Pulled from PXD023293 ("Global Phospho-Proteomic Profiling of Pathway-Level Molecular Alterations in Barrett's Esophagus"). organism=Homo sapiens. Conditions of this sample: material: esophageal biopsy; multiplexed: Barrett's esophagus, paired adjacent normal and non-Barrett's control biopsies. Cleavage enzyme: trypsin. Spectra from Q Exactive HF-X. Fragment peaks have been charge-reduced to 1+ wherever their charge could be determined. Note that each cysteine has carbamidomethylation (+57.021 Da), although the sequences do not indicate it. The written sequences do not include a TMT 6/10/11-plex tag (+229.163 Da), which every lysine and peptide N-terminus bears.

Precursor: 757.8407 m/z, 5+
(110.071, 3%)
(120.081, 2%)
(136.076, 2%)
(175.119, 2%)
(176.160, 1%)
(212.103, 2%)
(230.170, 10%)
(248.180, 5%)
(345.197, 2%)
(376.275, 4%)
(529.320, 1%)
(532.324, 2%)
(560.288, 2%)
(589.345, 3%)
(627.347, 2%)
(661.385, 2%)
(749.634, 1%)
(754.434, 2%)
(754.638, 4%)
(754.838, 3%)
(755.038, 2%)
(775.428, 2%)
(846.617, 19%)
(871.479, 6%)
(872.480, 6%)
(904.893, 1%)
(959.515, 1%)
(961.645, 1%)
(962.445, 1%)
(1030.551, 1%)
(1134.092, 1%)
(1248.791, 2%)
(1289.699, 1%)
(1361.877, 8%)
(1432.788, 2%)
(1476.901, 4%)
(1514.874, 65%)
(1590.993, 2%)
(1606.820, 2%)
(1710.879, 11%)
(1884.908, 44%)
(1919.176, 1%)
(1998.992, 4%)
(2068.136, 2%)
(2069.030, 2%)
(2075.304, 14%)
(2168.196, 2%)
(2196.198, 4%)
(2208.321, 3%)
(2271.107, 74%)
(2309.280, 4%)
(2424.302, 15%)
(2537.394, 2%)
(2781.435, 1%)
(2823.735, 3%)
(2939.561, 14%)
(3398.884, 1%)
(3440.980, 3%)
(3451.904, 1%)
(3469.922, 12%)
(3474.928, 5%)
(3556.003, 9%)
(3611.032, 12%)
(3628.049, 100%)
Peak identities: imm(Y) 136.076; tag ion 230.170; b1 345.197; y1 376.275; b3 560.288; p-NH3^5+ 754.434; p-NH3^5+ M+1 754.638; p-NH3^5+ M+2 754.838; p-NH3^5+ M+3 755.038; y3 846.617; y4 961.645; b6 962.445; y7 1248.791; y8 1361.877; b8 1432.788; y9 1476.901; b10 1710.879; b11 2068.136; y12 2075.304; a12 2168.196; b12 2196.198; b13 2309.280; b14 2424.302; b15 2537.394; y16 2823.735; b19 2939.561; y21 3440.980
Candidate: DSQICELKYDKQIDLSTVDLKK
Confidence in the match: 99%
Other possibilities: none found
Modified residues: only the fixed ones | Explained intensity: 27% | Organism: Homo sapiens | Observed mass: 3784.167 Da